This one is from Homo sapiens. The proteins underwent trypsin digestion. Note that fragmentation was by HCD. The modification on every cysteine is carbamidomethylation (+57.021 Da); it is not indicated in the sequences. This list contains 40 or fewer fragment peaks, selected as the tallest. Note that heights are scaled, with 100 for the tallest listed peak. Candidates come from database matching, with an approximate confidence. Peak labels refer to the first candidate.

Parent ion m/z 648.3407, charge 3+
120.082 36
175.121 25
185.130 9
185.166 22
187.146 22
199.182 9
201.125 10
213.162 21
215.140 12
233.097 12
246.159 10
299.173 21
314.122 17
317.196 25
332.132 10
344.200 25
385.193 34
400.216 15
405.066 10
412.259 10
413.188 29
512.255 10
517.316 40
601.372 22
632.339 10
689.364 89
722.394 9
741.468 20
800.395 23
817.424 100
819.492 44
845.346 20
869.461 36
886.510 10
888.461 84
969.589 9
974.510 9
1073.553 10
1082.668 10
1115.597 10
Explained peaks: 817.424 [y8] | 689.364 [y7] | 888.461 [y9] | 517.316 [y5] | 413.188 [b4-H2O] | 175.121 [y1] | 317.196 [y3] | 800.395 [y8-NH3] | 185.166 [internal-VL-CO] | 299.173 [internal-LAN] | 213.162 [internal-VL] | 314.122 [b3-H2O] | 400.216 [y8-H2O++] | 233.097 [a2] | 1115.597 [y11] | 632.339 [y6] | 412.259 [internal-LLAN] | 332.132 [b3] | 201.125 [internal-SL] | 512.255 [b5-H2O] | 246.159 [y2] | 185.130 [internal-LA]
Proposed peptides:
  EMAVVLLANLAQGDSLAAR as its M+1 isotope: low
  EMAVVLLAN[Deamidated]LAQGDSLAAR: very low
Observed mass: 1942.000 Da (M+1 peak)